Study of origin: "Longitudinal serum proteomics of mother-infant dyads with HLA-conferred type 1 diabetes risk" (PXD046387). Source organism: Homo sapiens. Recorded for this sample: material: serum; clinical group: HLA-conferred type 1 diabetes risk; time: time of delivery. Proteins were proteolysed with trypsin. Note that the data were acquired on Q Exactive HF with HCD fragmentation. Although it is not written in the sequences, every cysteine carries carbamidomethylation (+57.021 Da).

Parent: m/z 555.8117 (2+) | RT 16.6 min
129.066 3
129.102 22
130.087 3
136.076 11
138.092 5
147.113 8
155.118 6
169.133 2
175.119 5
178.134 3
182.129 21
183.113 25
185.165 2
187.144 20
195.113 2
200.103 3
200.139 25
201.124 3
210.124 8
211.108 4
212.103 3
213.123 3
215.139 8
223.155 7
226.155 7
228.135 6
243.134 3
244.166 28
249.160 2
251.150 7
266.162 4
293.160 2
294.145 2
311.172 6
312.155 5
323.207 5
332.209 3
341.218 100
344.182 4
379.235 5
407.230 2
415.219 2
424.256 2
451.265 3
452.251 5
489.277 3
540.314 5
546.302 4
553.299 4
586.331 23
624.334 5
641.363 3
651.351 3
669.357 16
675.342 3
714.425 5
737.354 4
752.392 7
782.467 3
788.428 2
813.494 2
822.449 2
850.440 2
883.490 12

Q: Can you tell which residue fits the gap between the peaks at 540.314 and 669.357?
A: The residue mass of glutamate (E) is 129.043, which matches the gap of 129.043.

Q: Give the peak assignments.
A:
341.22 y3
244.17 y2
200.14 a2
183.11 VT-H2O internal
129.10 y1-H2O
187.14 TI-CO internal
669.36 y6
883.49 y8
147.11 y1
215.14 TI internal
210.12 b2-H2O
226.16 y2-H2O
752.39 b7-H2O
228.14 b2
311.17 b3-H2O
312.16 b3-NH3
323.21 y3-H2O
540.31 y5
452.25 y4-NH3
624.33 b6-H2O
553.30 b5-H2O
211.11 b2-NH3
344.18 TIE internal
651.35 y6-H2O
130.09 y1-NH3
451.27 y4-H2O
243.13 IE internal
200.10 AQ internal
201.12 VT internal
195.11 PP internal
424.26 b4-H2O
415.22 TIEA internal

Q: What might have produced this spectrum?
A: QVTIEAQPPK, probability 99%

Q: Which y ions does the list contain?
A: y1, y2, y3, y5, y6 and y8.

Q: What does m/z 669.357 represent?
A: Peak m/z 669.357 -> y6: the last 6 residues (EAQPPK), charge 1+.

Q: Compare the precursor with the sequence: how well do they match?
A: Calculation gives m/z 555.8113, hence an error of +0.7 ppm.